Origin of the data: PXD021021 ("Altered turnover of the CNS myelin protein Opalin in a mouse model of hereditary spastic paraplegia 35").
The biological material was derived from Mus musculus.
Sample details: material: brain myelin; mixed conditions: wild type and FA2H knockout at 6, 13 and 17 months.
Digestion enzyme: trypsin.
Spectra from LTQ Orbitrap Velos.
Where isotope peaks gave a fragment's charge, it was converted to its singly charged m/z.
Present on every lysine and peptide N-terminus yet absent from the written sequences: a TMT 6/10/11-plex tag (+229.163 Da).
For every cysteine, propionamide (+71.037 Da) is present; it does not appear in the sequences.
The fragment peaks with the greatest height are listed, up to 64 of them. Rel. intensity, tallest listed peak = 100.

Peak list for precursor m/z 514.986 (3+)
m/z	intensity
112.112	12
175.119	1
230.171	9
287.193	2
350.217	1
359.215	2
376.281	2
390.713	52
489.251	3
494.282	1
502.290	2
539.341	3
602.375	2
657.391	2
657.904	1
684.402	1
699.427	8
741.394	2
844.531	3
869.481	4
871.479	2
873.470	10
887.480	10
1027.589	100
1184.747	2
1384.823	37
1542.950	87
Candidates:
* EGAKPPEK, 90%
Molecular formula: C61[13C]12H122N13[15N]3O19; Share of listed intensity explained: 32%; Protein's organism: Mus musculus
What each peak is: 230.171: intact tag, 350.217: y4++, 359.215: b1+, 376.281: y1+, 602.375: y3+, 699.427: y4+, 844.531: b4+, 1184.747: y7+, 1542.950: precursor+